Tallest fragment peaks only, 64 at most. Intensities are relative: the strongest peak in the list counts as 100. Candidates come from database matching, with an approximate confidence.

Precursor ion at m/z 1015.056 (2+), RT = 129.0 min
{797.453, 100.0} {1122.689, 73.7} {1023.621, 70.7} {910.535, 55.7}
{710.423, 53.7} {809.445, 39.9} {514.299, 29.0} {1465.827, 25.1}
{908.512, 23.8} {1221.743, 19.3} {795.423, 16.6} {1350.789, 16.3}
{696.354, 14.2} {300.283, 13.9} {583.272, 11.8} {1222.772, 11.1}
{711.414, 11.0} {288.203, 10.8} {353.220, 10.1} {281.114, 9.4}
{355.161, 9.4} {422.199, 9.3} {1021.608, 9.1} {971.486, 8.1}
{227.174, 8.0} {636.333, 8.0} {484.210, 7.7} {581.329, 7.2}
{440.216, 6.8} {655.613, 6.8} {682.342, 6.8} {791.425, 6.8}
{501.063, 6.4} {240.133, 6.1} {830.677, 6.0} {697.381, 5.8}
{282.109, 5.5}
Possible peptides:
* LLGS[Phospho]LDEVVLLSPVPELR	99%
Chemical formula: C89H154N21O30P; Bonds covered: 10 of 17; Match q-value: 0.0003; Protein: Anaphase-promoting complex subunit 1 (ANAPC1, Q9H1A4); Residues: 544-561; Observed mass: 2028.097 Da
Marked peaks: {"227.174": "b(2)", "288.203": "y(2)", "353.220": "b(4)-H3PO4", "514.299": "y(4)", "581.329": "b(6)-H3PO4", "710.423": "y(6)", "797.453": "y(7)", "809.445": "b(8)-H3PO4", "908.512": "b(9)-H3PO4", "910.535": "y(8)", "1023.621": "y(9)", "1122.689": "y(10)", "1350.789": "y(12)", "1465.827": "y(13)"}

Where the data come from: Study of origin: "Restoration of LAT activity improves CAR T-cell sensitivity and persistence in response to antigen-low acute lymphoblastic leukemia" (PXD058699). Biological source: Homo sapiens. Conditions of this sample: strain: Jurkat (CD22BBz CAR clone) co-incubated with NALM6; material: cells; time: 15 min co-incubation; extract: phosphopeptides (TiO2 and Fe-NTA enrichment); fraction: high pH fraction 5. Protein cleavage by trypsin. Data were collected with HCD fragmentation on Q Exactive HF-X.